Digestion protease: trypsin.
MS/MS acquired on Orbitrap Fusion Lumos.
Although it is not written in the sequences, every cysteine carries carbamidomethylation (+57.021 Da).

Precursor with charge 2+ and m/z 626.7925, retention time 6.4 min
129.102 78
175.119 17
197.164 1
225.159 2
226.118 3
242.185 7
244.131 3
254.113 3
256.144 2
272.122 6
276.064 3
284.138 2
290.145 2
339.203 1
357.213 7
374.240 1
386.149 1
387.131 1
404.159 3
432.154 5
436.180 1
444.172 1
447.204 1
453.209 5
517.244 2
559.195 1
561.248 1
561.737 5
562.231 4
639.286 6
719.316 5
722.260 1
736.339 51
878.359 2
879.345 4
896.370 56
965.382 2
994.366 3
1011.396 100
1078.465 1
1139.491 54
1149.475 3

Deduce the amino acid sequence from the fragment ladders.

Given a precursor m/z of 626.7925 and a charge of 2+, the neutral mass equals 1251.570 Da.

Stepping through the y ions from the C-terminus, beginning from water plus a proton (19.018):
y1 175.119: +156.101 = R
y2 290.145: +115.026 = D
y3 453.209: +163.064 = Y
y4 639.286: +186.077 = W
y5 736.339: +97.053 = P
y6 896.370: +160.031 = C(+57.02)
y7 1011.396: +115.026 = D
y8 1139.491: +128.095 = K
What is left from the last y ion to MH+: 113.09 = L/I

From the N-terminus, the b series, with one proton (1.007) as its origin:
b2 242.185: +241.178 = a gap, perhaps K + L/I
b3 357.213: +115.028 = D
b4 517.244: +160.031 = C(+57.02)
b? 1078.465: +561.221 = a stretch that the mass alone does not identify
How far from the last b ion to MH+ minus water? 156.10 = R

The match is the peptide IKDCPWYDR. Its calculated mass is 1251.571 Da. Note that the steps do not separate L from I.

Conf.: confident
Ion assignments:
175.12,y1
225.16,b2-NH3
242.19,b2
244.13,internal KD
256.14,internal PW-CO
276.06,internal DC
284.14,internal PW
290.15,y2
339.20,b3-H2O
357.21,b3
404.16,internal KDC
436.18,y3-NH3
444.17,internal CPW
447.20,internal PWY
453.21,y3
517.24,b4
559.20,internal DCPW
561.25,y8-H2O^2
561.74,y8-NH3^2
562.23,internal PWYD
639.29,y4
719.32,y5-NH3
736.34,y5
878.36,y6-H2O
879.35,y6-NH3
896.37,y6
994.37,y7-NH3
1011.40,y7
1078.47,b8
1139.49,y8